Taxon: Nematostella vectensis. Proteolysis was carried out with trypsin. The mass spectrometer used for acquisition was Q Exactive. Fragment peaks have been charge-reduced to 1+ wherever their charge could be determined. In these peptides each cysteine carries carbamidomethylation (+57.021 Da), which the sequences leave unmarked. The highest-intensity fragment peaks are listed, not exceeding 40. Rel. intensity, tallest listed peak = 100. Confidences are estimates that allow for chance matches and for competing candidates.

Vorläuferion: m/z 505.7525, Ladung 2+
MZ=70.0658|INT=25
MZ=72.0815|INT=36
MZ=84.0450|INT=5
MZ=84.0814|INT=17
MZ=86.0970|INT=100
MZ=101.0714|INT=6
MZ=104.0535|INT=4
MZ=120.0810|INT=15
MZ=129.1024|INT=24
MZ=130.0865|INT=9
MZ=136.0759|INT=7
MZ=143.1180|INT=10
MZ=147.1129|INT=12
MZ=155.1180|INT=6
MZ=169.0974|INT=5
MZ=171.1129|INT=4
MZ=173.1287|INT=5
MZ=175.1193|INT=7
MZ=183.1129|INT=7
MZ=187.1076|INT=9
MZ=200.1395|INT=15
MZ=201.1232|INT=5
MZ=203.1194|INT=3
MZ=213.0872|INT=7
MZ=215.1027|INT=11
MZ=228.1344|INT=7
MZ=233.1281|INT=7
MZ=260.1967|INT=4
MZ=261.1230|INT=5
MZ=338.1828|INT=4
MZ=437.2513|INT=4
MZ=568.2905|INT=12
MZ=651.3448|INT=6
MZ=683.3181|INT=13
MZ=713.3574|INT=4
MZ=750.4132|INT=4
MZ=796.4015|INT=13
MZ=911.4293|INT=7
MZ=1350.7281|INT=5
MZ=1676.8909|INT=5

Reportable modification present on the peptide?
None.

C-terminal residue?
Arginine [R].

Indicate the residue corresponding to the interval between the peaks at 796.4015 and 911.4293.
Observed 115.0278, residue mass 115.0269, matched to aspartate (D).

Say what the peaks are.
m/z 175.1193: y1
m/z 338.1828: y2
m/z 437.2513: y3
m/z 568.2905: y4
m/z 683.3181: y5
m/z 796.4015: y6
m/z 911.4293: y7
m/z 215.1027: b2
m/z 187.1076: a2
m/z 72.0815: imm V
m/z 86.0970: imm L/I
m/z 104.0535: imm M
m/z 136.0759: imm Y

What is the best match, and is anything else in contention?
1) VDLDMVYR	high

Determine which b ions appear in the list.
b2.

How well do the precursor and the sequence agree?
Calculation gives m/z 505.7524, hence an error of +0.2 ppm.

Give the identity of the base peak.
m/z 86.0970 is imm L/I: the immonium ion of leucine or isoleucine.

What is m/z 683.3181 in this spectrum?
m/z 683.3181 represents y5, namely the last 5 residues (DMVYR), charge 1+.